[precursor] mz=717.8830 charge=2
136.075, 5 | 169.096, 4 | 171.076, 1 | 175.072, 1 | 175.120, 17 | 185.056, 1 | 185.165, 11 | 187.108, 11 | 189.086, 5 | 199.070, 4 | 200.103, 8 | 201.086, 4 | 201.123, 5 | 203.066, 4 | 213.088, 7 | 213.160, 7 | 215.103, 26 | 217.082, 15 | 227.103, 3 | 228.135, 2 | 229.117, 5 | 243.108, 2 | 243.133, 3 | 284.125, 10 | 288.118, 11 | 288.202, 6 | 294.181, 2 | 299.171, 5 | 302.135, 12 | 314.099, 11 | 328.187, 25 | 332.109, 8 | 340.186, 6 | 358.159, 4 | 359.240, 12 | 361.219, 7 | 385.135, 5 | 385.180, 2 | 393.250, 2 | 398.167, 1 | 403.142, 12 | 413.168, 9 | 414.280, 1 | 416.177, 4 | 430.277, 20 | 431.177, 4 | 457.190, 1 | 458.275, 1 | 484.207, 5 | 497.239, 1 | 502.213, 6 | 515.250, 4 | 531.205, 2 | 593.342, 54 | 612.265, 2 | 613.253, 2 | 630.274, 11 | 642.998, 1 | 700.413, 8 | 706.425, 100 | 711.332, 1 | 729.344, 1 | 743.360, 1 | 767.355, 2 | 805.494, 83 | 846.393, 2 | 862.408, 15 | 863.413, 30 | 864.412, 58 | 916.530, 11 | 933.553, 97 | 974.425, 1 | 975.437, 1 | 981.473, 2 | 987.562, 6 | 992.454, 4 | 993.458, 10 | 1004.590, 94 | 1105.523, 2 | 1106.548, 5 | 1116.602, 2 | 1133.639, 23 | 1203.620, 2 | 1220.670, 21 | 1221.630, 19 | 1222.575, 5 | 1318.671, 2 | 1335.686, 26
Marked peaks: 706.43 is y6; 933.55 is y8; 1004.59 is y9; 805.49 is y7; 593.34 is y5; 1335.69 is y12; 215.10 is b2; 1133.64 is y10; 1220.67 is y11; 430.28 is y4; 175.12 is y1; 217.08 is int SE; 302.14 is b3; 359.24 is y3; 288.12 is int SEA; 185.17 is int VL-28; 630.27 is b6; 916.53 is y8-17; 314.10 is int DSE-18; 187.11 is a2; 284.13 is b3-18; 413.17 is b4-18; 332.11 is int DSE; 200.10 is int AQ; 213.16 is int VL; 502.21 is b5; 288.20 is y2; 987.56 is y9-17; 484.21 is b5-18; 299.17 is int AQV; 189.09 is int SE-28; 136.08 is immonium Y; 199.07 is int SE-18; 203.07 is int DS; 431.18 is b4; 201.09 is int EA; 416.18 is int SEAQ; 612.27 is b6-18; 228.14 is int QV; 613.25 is b6-17; 1116.60 is y10-17; 1318.67 is y12-17; 711.33 is b7-18; 185.06 is int DS-18; 175.07 is int DS-28; 729.34 is b7
Ranked matches: {"VDSEAQVLYAALR": 0.99}
Modified residues: none; Error: +0.0 ppm; Bonds covered: 12 of 12; Order not shown by the fragments: none

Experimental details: Species listed for the study: Spodoptera frugiperda and Trichoplusia ni. Sample conditions: strain: High Five; material: cells; extract: tryptic peptides, high pH reversed-phase prefractionated; method: MaxQuant Andromeda peak list, HCD FTMS. Enzymatic digestion was performed using trypsin. Processing: isotope clusters collapsed and converted to charge 1; other peaks left as measured.